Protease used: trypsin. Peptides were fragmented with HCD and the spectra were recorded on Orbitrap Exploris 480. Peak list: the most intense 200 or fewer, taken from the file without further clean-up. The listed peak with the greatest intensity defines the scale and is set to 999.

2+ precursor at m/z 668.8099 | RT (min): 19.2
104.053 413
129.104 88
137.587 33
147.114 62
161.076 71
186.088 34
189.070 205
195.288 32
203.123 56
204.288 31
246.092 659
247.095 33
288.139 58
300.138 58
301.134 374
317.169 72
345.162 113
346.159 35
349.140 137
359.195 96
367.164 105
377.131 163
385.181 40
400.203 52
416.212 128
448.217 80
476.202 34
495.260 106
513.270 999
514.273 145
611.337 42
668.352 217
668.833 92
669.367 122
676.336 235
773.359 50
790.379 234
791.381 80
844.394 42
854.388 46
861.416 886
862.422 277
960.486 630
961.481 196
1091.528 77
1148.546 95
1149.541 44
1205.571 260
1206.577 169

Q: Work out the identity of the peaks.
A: 147.114: y1 +K, 359.195: y3 +PD, 416.212: y4 +G, 513.270: y5 +P, 676.336: y6 +Y, 790.379: y7 +N, 861.416: y8 +A, 960.486: y9 +V, 1091.528: y10 +M, 1148.546: y11 +G, 1205.571: y12 +G, 189.070: b2 +MG, 246.092: b3 +G, 377.131: b4 +M, 476.202: b5 +V, 129.104: y1-H2O, 495.260: y5-H2O, 773.359: y7-NH3, 844.394: y8-NH3, 161.076: a2, 349.140: a4, 186.088: int. AN, 288.139: int. GMV, 345.162: int. GGMV, 367.164: int. PGPD, 104.053: imm M, 247.095: b3 isotope, 514.273: y5 isotope, 791.381: y7 isotope, 862.422: y8 isotope, 961.481: y9 isotope, 1149.541: y11 isotope, 1206.577: y12 isotope

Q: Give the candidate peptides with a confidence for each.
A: MGGMVANYPGPDK
Confidence: confident

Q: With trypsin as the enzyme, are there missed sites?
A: No site was missed.

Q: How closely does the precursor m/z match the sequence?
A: We calculate m/z 668.8048, so the error is +7.6 ppm.

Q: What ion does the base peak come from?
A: You are looking at y5 at m/z 513.270, which corresponds to the last 5 residues (PGPDK), charge 1+.

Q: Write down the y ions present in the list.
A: y1, y3, y4, y5, y6, y7, y8, y9, y10, y11 and y12.